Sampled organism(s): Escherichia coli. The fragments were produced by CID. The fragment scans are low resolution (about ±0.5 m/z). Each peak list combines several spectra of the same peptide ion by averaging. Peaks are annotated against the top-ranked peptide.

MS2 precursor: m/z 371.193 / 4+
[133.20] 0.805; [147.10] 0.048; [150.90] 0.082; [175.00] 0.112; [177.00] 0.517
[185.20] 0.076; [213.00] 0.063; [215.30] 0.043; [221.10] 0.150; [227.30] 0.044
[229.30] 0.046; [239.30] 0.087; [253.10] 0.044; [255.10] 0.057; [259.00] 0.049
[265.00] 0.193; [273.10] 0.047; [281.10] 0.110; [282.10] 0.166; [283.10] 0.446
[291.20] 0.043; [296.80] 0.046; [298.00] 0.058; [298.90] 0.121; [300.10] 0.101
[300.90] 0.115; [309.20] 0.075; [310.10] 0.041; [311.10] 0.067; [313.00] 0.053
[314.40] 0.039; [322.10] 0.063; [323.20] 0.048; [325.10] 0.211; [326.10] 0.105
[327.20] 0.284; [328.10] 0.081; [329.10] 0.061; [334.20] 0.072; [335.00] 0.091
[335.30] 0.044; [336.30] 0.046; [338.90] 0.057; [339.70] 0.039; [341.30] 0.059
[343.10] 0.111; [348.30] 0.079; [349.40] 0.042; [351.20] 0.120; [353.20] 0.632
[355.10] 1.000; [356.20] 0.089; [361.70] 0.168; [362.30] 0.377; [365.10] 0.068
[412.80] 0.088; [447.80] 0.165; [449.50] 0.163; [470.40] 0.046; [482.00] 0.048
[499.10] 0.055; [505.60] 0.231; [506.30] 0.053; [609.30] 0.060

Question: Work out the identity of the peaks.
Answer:
mz,ion
177.00,b3(2+)
505.60,b10(2+)
351.20,y7(2+)
175.00,y1
334.20,b3-H2O

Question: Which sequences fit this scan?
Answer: {"HVDPQFGGDGALLR": "90%"}

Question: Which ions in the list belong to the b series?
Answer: b3 and b10.

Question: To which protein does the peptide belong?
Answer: Maltodextrin glucosidase (malZ, P21517), residues 218 to 231.

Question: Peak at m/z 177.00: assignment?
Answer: The ion b3(2+) gives the peak at m/z 177.00; it corresponds to the first 3 residues (HVD), charge 2+.

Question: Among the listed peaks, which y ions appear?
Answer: y1 and y7.